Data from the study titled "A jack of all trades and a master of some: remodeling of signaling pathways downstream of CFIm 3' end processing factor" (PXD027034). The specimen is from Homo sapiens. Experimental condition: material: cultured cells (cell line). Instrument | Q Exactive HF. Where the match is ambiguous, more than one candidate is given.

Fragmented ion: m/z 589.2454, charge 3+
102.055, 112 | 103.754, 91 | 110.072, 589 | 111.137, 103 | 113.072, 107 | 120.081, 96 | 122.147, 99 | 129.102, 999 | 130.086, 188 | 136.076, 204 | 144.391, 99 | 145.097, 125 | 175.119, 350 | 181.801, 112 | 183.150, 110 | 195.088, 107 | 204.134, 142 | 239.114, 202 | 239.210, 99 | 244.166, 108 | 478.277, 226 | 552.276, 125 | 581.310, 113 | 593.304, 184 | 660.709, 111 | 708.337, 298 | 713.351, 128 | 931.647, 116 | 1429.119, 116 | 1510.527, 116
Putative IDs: none found